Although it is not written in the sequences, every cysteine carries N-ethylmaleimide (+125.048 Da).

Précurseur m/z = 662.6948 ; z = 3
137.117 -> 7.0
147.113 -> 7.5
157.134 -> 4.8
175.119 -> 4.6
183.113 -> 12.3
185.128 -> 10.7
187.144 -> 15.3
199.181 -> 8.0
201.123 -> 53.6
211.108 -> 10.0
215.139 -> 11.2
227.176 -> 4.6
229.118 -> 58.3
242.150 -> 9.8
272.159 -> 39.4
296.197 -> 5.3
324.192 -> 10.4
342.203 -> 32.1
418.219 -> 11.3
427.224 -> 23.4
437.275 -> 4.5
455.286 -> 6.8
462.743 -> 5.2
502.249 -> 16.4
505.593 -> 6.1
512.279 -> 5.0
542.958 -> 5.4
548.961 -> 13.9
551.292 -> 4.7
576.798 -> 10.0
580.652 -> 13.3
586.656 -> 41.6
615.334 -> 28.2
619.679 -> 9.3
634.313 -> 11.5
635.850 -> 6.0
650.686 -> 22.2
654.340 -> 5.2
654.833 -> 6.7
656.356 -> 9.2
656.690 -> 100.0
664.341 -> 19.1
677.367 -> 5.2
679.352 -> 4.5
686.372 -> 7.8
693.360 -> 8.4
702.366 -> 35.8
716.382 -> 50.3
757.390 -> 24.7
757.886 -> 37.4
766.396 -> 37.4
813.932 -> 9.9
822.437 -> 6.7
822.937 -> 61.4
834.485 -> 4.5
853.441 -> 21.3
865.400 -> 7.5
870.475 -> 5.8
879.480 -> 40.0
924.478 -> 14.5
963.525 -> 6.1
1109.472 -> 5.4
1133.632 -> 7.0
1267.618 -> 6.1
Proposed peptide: EVIIQK(+8)DEVAHTLTESR(+10) [99%]
Modified residues: a heavy SILAC label on K6 and a heavy SILAC label on R17
Theoretical neutral mass: 1985.0548 Da
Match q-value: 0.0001
Order taken from the database: T14-E15
Interpreted peaks: y1+ = 185.128; internal TL-CO = 187.144; internal II-CO = 199.181; a2+ = 201.123; b2-H2O+ = 211.108; internal TL = 215.139; internal II = 227.176; b2+ = 229.118; internal IQ = 242.150; y2+ = 272.159; b3-H2O+ = 324.192; b3+ = 342.203; y7-H2O++ = 418.219; y7++ = 427.224; b4-H2O+ = 437.275; b4+ = 455.286; y8++ = 462.743; y4+ = 502.249; y9++ = 512.279; y14+++ = 548.961; y10++ = 576.798; y15+++ = 586.656; y5+ = 615.334; y16+++ = 619.679; y11++ = 634.313; b11++ = 635.850; p-H2O+++ = 656.690; b12-H2O++ = 677.367; b12++ = 686.372; y12-H2O++ = 693.360; y12++ = 702.366; y6+ = 716.382; y13-H2O++ = 757.390; y13-NH3++ = 757.886; y13++ = 766.396; y14-H2O++ = 813.932; y14++ = 822.937; b7+ = 834.485; y7+ = 853.441; y15-H2O++ = 870.475; y15++ = 879.480; y8+ = 924.478; b8+ = 963.525; b10+ = 1133.632; y11+ = 1267.618

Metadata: Organism(s): Drosophila melanogaster. Enzyme used for proteolysis: trypsin. Tandem mass spectra were obtained on Q Exactive Plus by means of HCD fragmentation.